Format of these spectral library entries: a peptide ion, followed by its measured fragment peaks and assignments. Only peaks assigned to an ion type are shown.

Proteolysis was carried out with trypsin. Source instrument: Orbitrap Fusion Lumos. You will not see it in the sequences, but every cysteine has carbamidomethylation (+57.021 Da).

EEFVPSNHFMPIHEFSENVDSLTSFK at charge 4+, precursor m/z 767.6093
102.055 , 939 <a1>
110.071 , 3823 <imm H>
120.081 , 10000 <imm F>
129.102 , 863 <y1-H2O>
147.113 , 1157 <y1>
231.096 , 2849 <a2>
241.081 , 1595 <b2-H2O>
259.091 , 3350 <b2>
267.109 , 795 <internal HE>
294.181 , 1572 <y2>
299.135 , 685 <internal PSN>
381.214 , 2019 <y3>
388.149 , 4424 <b3-H2O>
406.161 , 1003 <b3>
436.194 , 1229 <internal PSNH>
482.259 , 2944 <y4>
487.220 , 579 <b4-H2O>
583.262 , 2045 <internal PSNHF>
595.349 , 719 <y5>
682.377 , 3708 <y6>
714.302 , 3882 <internal PSNHFM>
797.402 , 5342 <y7>
1010.512 , 2079 <y9>
1139.559 , 1311 <y10>
1226.586 , 3113 <y11>
1373.652 , 3569 <y12>
1502.700 , 1976 <y13>
1639.755 , 3474 <y14>
1980.938 , 1478 <y17>
2127.991 , 1204 <y18>
2153.936 , 1277 <b18-H2O>
2265.059 , 1047 <y19>
2546.158 , 3953 <y22-NH3>
2563.189 , 9766 <y22>
Est. probability: 0.99

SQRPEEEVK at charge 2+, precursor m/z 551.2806
102.055 , 273 <imm E>
129.102 , 1346 <y1-H2O>
130.086 , 1181 <y1-NH3>
147.113 , 2148 <y1>
216.098 , 261 <b2>
228.170 , 206 <y2-H2O>
246.181 , 1705 <y2>
355.168 , 104 <b3-NH3>
357.212 , 248 <y3-H2O>
372.198 , 662 <b3>
375.222 , 138 <y3>
485.186 , 186 <internal PEEE>
504.265 , 151 <y4>
570.301 , 108 <a5>
598.293 , 596 <b5>
699.340 , 358 <a6>
727.336 , 1807 <b6>
730.360 , 528 <y6>
828.383 , 1791 <a7>
839.353 , 141 <b7-NH3>
856.377 , 7646 <b7>
869.433 , 208 <y7-NH3>
886.464 , 113 <y7>
927.451 , 1320 <a8>
955.446 , 2227 <b8>
1101.551 , 10000 <parent>
Est. probability: 0.99

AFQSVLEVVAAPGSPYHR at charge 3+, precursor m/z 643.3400
101.071 , 524 <imm Q>
120.081 , 1320 <imm F>
141.102 , 844 <internal AP-CO>
169.097 , 1405 <internal AP>
175.119 , 367 <y1>
185.165 , 667 <internal VL-CO>
191.118 , 1707 <a2>
201.123 , 250 <internal EV-CO>
213.160 , 537 <internal VL>
219.113 , 585 <b2>
229.118 , 396 <internal EV>
240.134 , 756 <internal AAP>
243.134 , 797 <internal LE>
300.192 , 259 <internal SVL>
342.202 , 633 <internal VLE>
347.170 , 316 <b3>
416.192 , 442 <b4-H2O>
429.234 , 419 <internal SVLE>
441.271 , 293 <internal VLEV>
515.258 , 418 <b5-H2O>
572.293 , 971 <y4>
659.325 , 501 <y5>
716.346 , 1038 <y6>
757.382 , 271 <b7-H2O>
775.401 , 407 <b7>
795.385 , 231 <y7-H2O>
813.399 , 10000 <y7>
856.450 , 338 <b8-H2O>
874.466 , 449 <b8>
884.436 , 2510 <y8>
955.474 , 2971 <y9>
973.525 , 610 <b9>
1054.543 , 1626 <y10>
1153.611 , 559 <y11>
Est. probability: 0.99